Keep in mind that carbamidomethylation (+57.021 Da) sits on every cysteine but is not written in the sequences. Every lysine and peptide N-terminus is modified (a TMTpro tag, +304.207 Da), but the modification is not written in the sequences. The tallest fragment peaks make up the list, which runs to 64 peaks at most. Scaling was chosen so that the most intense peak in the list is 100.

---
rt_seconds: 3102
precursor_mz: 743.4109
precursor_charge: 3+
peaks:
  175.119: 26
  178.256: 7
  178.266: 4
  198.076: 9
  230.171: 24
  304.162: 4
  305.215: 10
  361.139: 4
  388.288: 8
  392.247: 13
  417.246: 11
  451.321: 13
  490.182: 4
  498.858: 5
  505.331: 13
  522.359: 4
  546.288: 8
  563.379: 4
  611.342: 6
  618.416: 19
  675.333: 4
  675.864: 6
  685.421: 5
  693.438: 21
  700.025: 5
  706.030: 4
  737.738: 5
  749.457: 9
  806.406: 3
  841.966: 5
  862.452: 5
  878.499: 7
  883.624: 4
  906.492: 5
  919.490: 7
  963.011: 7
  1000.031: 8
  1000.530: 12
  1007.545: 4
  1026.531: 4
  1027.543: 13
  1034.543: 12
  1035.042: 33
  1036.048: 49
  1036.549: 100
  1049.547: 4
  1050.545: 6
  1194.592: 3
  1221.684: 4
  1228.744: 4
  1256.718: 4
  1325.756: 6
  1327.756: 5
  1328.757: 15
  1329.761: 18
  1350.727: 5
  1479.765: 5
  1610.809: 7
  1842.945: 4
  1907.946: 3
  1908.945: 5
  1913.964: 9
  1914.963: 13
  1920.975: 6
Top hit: SLIMEENKEEIER
P(correct): 99%
Modifications: only the fixed ones
Formula: C83[13C]14H164N20[15N]4O32S
Error: +4.2 ppm
Backbone bonds with an ion: 11 of 12
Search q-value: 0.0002
From protein: Multimerin-2 (Mmrn2, A6H6E2)
Species: Mus musculus
Neutral mass: 2227.211 Da
Order taken from the database: N7-K8
Annotation:
- 175.12: y1
- 304.16: y2
- 305.22: tag ion
- 392.25: b1
- 417.25: y3
- 505.33: b2
- 546.29: y4
- 611.34: y7(2+)
- 618.42: b3
- 675.33: y5
- 675.86: y8(2+)
- 737.74: precursor-NH3(3+)
- 749.46: b4
- 841.97: b9(2+)
- 862.45: y11(2+)
- 878.50: b5
- 906.49: b10(2+)
- 1007.55: b6
- 1027.54: b12(2+)
- 1221.68: y7
- 1350.73: y8
- 1479.77: y9
- 1610.81: y10

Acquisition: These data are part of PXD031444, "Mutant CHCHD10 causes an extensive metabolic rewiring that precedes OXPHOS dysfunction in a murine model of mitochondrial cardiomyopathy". Organism of origin: Mus musculus. Experimental condition: material: heart. Digestion of the proteins employed trypsin. For these measurements the instrument was Orbitrap Fusion Lumos and fragmentation was done by HCD.